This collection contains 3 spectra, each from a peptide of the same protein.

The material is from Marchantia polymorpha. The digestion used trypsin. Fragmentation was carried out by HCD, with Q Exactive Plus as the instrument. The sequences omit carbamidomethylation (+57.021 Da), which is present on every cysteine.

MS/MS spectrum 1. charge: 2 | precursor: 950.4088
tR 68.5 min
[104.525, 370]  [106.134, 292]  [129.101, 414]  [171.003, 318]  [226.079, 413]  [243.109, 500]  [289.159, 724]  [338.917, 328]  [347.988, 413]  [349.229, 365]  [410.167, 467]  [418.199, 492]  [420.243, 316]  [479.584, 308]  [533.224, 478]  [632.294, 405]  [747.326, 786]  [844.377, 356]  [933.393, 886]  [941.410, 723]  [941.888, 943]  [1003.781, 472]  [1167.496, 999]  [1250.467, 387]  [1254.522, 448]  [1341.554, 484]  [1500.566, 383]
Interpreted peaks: 289.159 = y3 | 418.199 = y4 | 533.224 = y5 | 632.294 = y6 | 747.326 = y7 | 933.393 = y8 | 1167.496 = y10 | 1254.522 = y11 | 1341.554 = y12 | 243.109 = b2 | 226.079 = b2-NH3 | 941.888 = prec-NH3^2
Matches:
  QNTTNSSSFWDVDEGGR [confident, 99%]

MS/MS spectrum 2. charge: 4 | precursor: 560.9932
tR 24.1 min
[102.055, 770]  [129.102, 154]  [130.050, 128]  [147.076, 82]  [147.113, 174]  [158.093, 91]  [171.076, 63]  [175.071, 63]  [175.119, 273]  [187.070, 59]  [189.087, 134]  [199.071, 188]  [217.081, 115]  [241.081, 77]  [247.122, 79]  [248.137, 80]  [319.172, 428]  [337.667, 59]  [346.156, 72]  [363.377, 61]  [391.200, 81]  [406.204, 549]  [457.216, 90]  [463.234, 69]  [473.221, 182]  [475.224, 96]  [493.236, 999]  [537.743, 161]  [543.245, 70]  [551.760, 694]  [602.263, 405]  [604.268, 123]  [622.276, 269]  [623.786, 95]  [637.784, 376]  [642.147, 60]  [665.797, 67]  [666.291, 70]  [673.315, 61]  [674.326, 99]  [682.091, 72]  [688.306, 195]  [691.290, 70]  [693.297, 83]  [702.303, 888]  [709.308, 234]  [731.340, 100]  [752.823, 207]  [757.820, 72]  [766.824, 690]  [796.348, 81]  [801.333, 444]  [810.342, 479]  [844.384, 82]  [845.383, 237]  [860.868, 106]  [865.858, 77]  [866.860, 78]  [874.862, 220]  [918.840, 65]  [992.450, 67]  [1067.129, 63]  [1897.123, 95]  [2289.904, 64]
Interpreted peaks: 175.119 = y1 | 319.172 = y3 | 406.204 = y4 | 493.236 = y5 | 247.122 = y5^2 | 622.276 = y6 | 709.308 = y7 | 473.221 = b8^2 | 537.743 = b9^2 | 602.263 = b10^2 | 637.784 = b11^2 | 702.303 = b12^2 | 766.824 = b13^2 | 810.342 = b14^2 | 874.862 = b15^2 | 158.093 = y1-NH3 | 475.224 = y5-H2O | 604.268 = y6-H2O | 346.156 = y7-H2O^2 | 693.297 = b12-H2O^2 | 757.820 = b13-H2O^2 | 801.333 = b14-H2O^2 | 865.858 = b15-H2O^2 | 175.071 = a2 | 189.087 = internal ES-CO | 199.071 = internal ES-H2O | 217.081 = internal ES | 102.055 = Imm-E
Matches:
  SDSLRRDDEEAEESESSGSR [confident, 99%]

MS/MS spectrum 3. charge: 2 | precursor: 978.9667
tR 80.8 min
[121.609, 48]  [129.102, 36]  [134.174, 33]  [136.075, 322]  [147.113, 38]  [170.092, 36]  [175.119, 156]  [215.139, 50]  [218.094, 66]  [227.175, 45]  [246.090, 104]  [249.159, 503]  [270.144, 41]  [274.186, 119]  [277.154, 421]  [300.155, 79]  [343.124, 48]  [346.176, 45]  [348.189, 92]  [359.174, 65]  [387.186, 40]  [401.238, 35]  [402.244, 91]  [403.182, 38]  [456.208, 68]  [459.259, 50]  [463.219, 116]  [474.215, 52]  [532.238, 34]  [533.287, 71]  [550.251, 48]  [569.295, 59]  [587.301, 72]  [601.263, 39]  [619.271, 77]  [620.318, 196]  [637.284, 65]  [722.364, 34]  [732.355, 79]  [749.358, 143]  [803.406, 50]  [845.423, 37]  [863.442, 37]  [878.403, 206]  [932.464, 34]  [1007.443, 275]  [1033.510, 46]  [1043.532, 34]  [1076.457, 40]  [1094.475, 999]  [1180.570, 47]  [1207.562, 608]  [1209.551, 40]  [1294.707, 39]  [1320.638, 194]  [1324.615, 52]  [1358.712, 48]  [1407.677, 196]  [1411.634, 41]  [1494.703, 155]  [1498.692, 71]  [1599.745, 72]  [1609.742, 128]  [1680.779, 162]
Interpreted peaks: 175.119 = y1 | 274.186 = y2 | 402.244 = y3 | 533.287 = y4 | 620.318 = y5 | 749.358 = y6 | 878.403 = y7 | 1007.443 = y8 | 1094.475 = y9 | 1207.562 = y10 | 1320.638 = y11 | 1407.677 = y12 | 1494.703 = y13 | 1609.742 = y14 | 1680.779 = y15 | 277.154 = b2 | 348.189 = b3 | 463.219 = b4 | 550.251 = b5 | 637.284 = b6 | 863.442 = b8 | 1076.457 = y9-H2O | 532.238 = b5-H2O | 619.271 = b6-H2O | 732.355 = b7-H2O | 932.464 = b9-H2O | 249.159 = a2 | 227.175 = internal LL | 300.155 = internal LAD | 359.174 = internal MQV | 387.186 = internal LADS | 401.238 = internal SSLL | 403.182 = internal DSSL | 136.075 = Imm-Y
Matches:
  YLADSSLLSEEESMQVR [confident, 99%]

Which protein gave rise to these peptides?
Helicase ATP-binding domain-containing protein (AXG93_4316s1000, A0A176VRR5).

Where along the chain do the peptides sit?
SDSLRRDDEEAEESESSGSR (298-317), QNTTNSSSFWDVDEGGR (634-650), YLADSSLLSEEESMQVR (735-751).

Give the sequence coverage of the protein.
4% (54 of 1433 residues).